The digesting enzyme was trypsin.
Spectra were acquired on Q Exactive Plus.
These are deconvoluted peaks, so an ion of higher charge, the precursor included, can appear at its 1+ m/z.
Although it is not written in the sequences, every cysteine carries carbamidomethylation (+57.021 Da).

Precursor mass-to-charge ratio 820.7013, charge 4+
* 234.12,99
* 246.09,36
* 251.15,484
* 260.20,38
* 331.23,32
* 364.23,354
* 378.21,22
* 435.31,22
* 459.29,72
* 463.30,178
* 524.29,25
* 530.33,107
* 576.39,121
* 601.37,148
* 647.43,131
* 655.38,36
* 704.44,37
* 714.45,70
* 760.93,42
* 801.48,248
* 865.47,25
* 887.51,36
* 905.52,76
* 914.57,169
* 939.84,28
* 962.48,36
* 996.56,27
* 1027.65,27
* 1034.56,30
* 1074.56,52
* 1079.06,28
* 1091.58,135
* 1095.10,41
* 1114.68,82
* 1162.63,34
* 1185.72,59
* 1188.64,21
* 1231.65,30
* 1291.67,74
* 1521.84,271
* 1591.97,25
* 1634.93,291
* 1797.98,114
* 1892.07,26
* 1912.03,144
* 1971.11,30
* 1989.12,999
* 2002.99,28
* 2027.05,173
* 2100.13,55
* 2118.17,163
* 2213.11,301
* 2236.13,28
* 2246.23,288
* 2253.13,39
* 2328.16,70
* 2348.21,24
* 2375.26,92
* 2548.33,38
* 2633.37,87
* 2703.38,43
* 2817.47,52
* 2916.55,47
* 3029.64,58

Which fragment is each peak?
y2 +LK at 260.20 | y3 +A at 331.23 | y5 +GA at 459.29 | y6 +A at 530.33 | y7 +A at 601.37 | y8 +L at 714.45 | y9 +S at 801.48 | y10 +L at 914.57 | y11 +I at 1027.65 | y12 +S at 1114.68 | y13 +A at 1185.72 | y16 +RLH at 1591.97 | y19 +NAD at 1892.07 | y20 +P at 1989.12 | y21 +E at 2118.17 | y22 2+ +A at 1095.10 | y23 +G at 2246.23 | y24 +E at 2375.26 | y25 2+ +S at 1231.65 | y27 +GN at 2633.37 | y29 +LA at 2817.47 | y29 3+ at 939.84 | y30 +V at 2916.55 | y31 +L at 3029.64 | b2 +LH at 251.15 | b3 +L at 364.23 | b4 +V at 463.30 | b5 +L at 576.39 | b6 +A at 647.43 | b7 +G at 704.44 | b9 +NS at 905.52 | b10 +E at 1034.56 | b11 +G at 1091.58 | b12 +A at 1162.63 | b13 +E at 1291.67 | b22 at 2253.13 | y20-H2O at 1971.11 | b9-H2O at 887.51 | b11-NH3 at 1074.56 | b22-NH3 at 2236.13 | b23-H2O at 2348.21 | b25-H2O at 2548.33 | a4 at 435.31

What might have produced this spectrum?
LHLVLAGNSEGAEPNADRLHASILSLAAGAALK (prob. 99%)

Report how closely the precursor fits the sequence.
We calculate m/z 820.7007, so the error is +0.8 ppm.